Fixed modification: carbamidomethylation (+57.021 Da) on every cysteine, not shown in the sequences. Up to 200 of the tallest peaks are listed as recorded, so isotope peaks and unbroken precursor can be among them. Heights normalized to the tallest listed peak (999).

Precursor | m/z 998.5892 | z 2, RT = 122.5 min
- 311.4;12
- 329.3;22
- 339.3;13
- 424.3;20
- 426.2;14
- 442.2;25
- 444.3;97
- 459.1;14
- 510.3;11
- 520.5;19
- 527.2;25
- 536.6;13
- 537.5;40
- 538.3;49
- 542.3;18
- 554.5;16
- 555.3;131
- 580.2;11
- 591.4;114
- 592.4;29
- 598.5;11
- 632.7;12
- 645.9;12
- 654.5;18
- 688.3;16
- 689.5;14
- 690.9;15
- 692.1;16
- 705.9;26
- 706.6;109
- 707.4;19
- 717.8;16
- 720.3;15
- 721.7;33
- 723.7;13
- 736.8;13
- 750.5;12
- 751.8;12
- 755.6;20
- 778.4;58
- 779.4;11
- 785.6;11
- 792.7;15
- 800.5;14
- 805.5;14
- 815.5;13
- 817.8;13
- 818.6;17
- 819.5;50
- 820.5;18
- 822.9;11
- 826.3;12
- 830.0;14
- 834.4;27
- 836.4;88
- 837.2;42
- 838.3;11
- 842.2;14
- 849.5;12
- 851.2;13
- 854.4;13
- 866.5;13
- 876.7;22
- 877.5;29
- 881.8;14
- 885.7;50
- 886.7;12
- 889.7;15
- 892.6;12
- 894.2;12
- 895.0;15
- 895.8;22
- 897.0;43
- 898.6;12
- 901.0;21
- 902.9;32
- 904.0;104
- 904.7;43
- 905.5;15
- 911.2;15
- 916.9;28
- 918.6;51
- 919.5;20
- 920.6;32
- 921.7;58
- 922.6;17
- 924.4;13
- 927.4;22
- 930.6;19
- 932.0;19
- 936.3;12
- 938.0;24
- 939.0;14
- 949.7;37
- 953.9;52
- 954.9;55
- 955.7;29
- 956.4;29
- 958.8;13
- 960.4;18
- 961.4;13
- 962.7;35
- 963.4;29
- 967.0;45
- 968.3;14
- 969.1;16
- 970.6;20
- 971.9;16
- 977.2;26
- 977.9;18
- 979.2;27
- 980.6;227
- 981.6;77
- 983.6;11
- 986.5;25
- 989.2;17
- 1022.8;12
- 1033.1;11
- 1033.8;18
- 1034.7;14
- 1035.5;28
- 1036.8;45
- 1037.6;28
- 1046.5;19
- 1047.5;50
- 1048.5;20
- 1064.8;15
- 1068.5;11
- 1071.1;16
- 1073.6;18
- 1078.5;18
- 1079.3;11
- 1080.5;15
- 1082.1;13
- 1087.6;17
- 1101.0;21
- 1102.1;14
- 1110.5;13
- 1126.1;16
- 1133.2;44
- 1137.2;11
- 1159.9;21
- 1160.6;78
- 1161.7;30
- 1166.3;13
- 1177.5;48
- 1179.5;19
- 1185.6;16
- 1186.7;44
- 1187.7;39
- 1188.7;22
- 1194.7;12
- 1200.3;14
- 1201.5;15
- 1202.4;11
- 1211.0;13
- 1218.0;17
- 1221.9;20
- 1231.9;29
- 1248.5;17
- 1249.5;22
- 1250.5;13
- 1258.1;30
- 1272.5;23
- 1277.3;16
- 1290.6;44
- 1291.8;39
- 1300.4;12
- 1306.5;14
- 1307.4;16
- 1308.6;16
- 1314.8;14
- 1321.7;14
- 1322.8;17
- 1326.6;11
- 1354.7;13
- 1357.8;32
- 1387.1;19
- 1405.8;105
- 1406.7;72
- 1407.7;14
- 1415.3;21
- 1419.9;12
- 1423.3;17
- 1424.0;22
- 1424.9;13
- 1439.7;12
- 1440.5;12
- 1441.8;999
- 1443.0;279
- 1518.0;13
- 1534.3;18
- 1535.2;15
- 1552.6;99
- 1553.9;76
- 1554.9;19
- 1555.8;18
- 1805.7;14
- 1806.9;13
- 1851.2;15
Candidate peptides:
1. LLSQIPLALEVLDFPTVK (99%)
PTMs: none | Precursor mass error: -0.9 ppm | Matched intensity: 41% | Backbone bonds with an ion: 9 of 17 | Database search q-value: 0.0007 | Source protein: Protein kinase-like protein SCY1 (SCY1, P53009) | Location: 479-496 | Species: Saccharomyces cerevisiae | Order taken from the database: L1-Q4, P6-A8, P15-K18
What each peak is:
ion	m/z
y4	444.3
y5	591.4
y6	706.6
y8	918.6
y9	1047.5
y13	1441.8
b4	442.2
b5	555.3
b8	836.4
b9	949.7
b11	1177.5
b12	1290.6
b13	1405.8
b14	1552.6
y3-18	329.3
b4-18	424.3
b5-18	537.5
b5-17	538.3
a5	527.2
y5 iso1	592.4
y6 iso1	707.4
y8 iso1	919.5
y9 iso1	1048.5
b12 iso1	1291.8
b13 iso1	1406.7
y13 iso1	1443.0

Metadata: Sample: Saccharomyces cerevisiae. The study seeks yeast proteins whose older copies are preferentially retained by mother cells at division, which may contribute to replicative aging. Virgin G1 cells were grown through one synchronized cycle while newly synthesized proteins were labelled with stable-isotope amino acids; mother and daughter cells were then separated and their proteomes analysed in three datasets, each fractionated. The sample: run type: fraction series; material: daughter cells; time: one synchronized cell cycle from virgin G1 cells; fraction: 5. The protease here was trypsin. Spectra from LTQ Orbitrap. Low-resolution MS/MS; allow 0.5 m/z on fragment masses.